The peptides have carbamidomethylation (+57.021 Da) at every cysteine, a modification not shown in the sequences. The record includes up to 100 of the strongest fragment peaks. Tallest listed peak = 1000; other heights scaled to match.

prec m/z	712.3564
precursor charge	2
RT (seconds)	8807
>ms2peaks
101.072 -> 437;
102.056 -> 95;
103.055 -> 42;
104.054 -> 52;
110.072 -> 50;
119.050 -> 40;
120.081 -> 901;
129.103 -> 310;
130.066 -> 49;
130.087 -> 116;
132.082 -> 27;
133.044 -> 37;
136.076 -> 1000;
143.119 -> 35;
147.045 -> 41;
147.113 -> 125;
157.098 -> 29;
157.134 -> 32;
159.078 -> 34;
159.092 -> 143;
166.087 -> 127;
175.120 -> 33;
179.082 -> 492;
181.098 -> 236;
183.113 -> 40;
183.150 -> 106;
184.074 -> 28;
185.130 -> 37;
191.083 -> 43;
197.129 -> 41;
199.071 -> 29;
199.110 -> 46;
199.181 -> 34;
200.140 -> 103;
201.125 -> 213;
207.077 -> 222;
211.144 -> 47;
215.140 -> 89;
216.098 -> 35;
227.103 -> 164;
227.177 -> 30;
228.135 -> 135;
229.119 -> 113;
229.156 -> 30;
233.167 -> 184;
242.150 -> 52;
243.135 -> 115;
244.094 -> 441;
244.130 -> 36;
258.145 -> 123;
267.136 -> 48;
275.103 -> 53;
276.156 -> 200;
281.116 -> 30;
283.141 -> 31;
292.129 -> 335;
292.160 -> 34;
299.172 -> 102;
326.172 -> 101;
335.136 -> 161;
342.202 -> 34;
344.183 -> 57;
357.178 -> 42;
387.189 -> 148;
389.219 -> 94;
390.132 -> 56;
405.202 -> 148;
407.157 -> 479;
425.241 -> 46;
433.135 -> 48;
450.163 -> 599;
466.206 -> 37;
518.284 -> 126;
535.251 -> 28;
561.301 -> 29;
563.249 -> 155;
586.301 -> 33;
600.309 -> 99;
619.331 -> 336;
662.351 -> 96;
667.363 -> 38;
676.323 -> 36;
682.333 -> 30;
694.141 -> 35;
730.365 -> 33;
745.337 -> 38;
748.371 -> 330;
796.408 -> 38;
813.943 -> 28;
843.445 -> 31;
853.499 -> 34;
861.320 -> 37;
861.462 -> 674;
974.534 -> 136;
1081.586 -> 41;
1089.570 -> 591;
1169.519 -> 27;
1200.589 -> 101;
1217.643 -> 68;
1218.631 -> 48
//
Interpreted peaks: 101.07: imm(Q) | 102.06: imm(E) | 129.10: y1-18 | 130.09: y1-17 | 136.08: imm(Y) | 147.11: y1 | 179.08: a1 | 197.13: internal TL-18 | 199.18: internal IL-28 | 201.13: internal DI-28 | 207.08: b1 | 215.14: internal TL | 216.10: internal QD-28 | 227.18: internal IL | 229.12: internal DI | 243.14: internal LE | 244.09: internal QD | 258.15: y2-18 | 276.16: y2 | 326.17: internal LET-18 | 335.14: b2 | 342.20: internal DIL | 344.18: internal LET | 357.18: internal QDI | 387.19: y3-18 | 405.20: y3 | 433.14: b3-17 | 450.16: b3 | 518.28: y4 | 535.25: a4 | 563.25: b4 | 600.31: y10-18^2 | 619.33: y5 | 730.37: y6-18 | 748.37: y6 | 843.45: y7-18 | 861.46: y7 | 974.53: y8 | 1089.57: y9 | 1217.64: y10
Top hit: [+43.0058]-YQDILETLEEK [90%]
Formula: C62H98N14O24 | Calculated monoisotopic mass: 1422.6878 Da | Error: +7.3 ppm | Intensity explained: 62% | Backbone bonds with an ion: 10 of 10 | From protein: Large ribosomal subunit protein uL13 (NEMVEDRAFT_v1g188032, A7SBZ8) | Location: 149-159 | Observed mass: 1422.698 Da | Stretches of unproven order: none

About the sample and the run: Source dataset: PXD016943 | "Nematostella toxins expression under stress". The biological material was derived from Nematostella vectensis. Conditions of this sample: material: whole polyps (3 females pooled); strain: North Carolina population; treatment: control (20 °C, normal conditions). Protease used: trypsin. For these measurements the instrument was Q Exactive and fragmentation was done by HCD.